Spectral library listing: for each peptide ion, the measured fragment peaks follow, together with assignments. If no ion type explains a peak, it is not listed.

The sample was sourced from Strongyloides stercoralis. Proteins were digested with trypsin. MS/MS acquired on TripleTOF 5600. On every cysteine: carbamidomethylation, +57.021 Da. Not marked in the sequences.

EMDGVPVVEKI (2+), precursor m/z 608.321
* 233.092 = 9 a2
* 243.079 = 13 b2-H2O
* 260.198 = 14 y2
* 296.199 = 10 VPV internal
* 389.243 = 11 y3
* 415.129 = 25 b4-H2O
* 488.316 = 15 y4
* 514.200 = 12 b5-H2O
* 532.214 = 8 b5
* 684.421 = 100 y6
* 783.497 = 10 y7
* 840.525 = 16 y8
* 955.544 = 17 y9
Match confidence: 99%

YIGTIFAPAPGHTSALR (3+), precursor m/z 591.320
* 120.079 = 12 Imm-F
* 136.074 = 39 Imm-Y
* 249.161 = 100 a2
* 272.161 = 12 IGT internal
* 277.152 = 29 b2
* 417.210 = 10 b4-H2O
* 419.728 = 19 y8++
* 547.319 = 8 y5
* 548.300 = 9 b5
* 612.839 = 14 y12++
* 613.338 = 17 y12++ isotope
* 684.386 = 9 y6
* 741.400 = 13 y7
* 748.397 = 9 y15++
* 838.443 = 26 y8
* 909.507 = 15 y9
* 1006.544 = 73 y10
* 1077.580 = 8 y11
* 1438.792 = 8 y14
* 1477.787 = 15 y15-H2O
Match confidence: 99%